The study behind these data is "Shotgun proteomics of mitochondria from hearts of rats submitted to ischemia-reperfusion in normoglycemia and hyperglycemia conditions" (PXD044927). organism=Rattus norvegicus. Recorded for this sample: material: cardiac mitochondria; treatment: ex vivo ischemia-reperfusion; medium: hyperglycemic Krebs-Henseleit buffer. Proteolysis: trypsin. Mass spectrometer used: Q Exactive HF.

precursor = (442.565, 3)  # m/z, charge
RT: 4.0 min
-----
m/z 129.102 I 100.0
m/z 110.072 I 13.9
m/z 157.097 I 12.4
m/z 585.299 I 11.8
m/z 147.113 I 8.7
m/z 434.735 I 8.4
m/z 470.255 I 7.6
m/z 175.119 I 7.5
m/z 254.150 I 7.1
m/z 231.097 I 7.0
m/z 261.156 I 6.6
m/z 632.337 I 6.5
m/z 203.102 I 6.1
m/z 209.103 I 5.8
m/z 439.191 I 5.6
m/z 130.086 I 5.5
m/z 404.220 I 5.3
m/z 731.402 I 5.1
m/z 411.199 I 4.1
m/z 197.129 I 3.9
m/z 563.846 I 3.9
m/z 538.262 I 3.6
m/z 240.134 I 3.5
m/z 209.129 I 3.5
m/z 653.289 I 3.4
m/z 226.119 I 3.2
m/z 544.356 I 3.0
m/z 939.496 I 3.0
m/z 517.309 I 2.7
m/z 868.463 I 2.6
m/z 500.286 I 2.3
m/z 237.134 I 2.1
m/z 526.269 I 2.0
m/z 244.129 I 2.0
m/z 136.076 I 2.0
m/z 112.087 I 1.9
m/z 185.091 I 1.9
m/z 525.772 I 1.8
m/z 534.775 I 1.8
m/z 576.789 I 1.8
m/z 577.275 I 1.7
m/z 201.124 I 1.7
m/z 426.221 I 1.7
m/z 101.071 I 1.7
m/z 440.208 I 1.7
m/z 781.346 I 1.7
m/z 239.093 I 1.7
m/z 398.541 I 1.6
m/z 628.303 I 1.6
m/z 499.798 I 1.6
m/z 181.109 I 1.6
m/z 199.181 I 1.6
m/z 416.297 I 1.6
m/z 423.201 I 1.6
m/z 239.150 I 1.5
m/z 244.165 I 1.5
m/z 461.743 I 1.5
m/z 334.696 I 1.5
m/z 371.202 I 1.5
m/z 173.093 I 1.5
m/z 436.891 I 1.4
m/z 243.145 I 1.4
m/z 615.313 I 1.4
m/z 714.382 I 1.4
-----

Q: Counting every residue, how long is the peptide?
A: A total of 12 residues.

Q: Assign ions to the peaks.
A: 147.113 (y1) | 261.156 (y2) | 517.309 (y4) | 632.337 (y5) | 731.402 (y6) | 868.463 (y7) | 434.735 (y7++) | 939.496 (y8) | 470.255 (y8++) | 534.775 (y9++) | 585.299 (y10++) | 157.097 (b2) | 130.086 (y1-NH3) | 243.145 (y2-H2O) | 244.129 (y2-NH3) | 500.286 (y4-NH3) | 615.313 (y5-NH3) | 714.382 (y6-NH3) | 426.221 (y7-NH3++) | 461.743 (y8-NH3++) | 525.772 (y9-H2O++) | 576.789 (y10-NH3++) | 240.134 (b3-H2O) | 577.275 (b6-H2O) | 129.102 (a2) | 436.891 (p-NH3+++) | 181.109 (internal-AH-CO) | 201.124 (internal-VT) | 203.102 (internal-TE-CO) | 209.103 (internal-AH) | 231.097 (internal-TE) | 237.134 (internal-HV) | 371.202 (internal-QKN) | 423.201 (internal-AHVD) | 439.191 (internal-TEAH) | 101.071 (imm(Q)) | 110.072 (imm(H)) | 526.269 (y9-H2O++ iso1)

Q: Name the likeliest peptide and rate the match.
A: GVTEAHVDQKNK, high, 99%

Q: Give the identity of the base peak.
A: Assignment for m/z 129.102: a2, i.e. the first 2 residues (GV), charge 1+, minus CO.

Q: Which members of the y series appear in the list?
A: y1, y2, y4, y5, y6, y7, y8, y9 and y10.

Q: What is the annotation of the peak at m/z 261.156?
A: Ion y2 is the peak at m/z 261.156: the last 2 residues (NK), charge 1+.

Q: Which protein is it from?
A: ES1 protein homolog, mitochondrial (P56571), residues 222 to 233; the same sequence is also encoded elsewhere (other genes: 1).